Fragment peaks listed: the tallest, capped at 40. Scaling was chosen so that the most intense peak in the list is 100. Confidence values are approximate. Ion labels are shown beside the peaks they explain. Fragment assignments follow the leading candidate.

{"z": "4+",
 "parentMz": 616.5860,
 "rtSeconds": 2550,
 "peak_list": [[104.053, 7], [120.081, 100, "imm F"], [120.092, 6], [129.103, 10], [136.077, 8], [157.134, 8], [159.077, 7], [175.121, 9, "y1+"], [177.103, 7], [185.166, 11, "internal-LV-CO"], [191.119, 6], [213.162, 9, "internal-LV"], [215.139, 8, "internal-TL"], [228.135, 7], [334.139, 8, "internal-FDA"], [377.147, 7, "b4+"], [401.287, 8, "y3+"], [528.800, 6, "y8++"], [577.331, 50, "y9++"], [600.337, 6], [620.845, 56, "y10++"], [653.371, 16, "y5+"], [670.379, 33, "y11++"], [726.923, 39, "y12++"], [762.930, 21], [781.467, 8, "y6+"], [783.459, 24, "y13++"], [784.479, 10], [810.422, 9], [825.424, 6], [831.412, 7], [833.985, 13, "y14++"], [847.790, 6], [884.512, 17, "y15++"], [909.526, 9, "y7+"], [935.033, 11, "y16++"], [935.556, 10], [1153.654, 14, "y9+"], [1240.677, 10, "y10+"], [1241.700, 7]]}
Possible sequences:
- GGFDAFTTTLLVSPFQKHDLIR 99%
Modifications: none
Molecular formula: C114H175N29O32
Monoisotopic mass: 2462.2958 Da
Mass error: +7.7 ppm
Bond coverage: 15 of 21
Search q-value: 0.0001
From protein: Epoxyqueuosine reductase QueH (queH, A0A6N7IUX1)
Observed mass: 2462.315 Da

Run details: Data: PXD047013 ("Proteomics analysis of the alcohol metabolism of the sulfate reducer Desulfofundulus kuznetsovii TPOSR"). organism=Desulfofundulus sp. TPOSR. Experimental condition: strain: TPOSR (DSM 110707); genome: GCF_011393055.1; material: cells; treatment: lactate (20 mM) as electron donor; time: mid-exponential phase. The peptides result from digestion with trypsin. Precursors were fragmented using HCD; instrument: Orbitrap Exploris 480.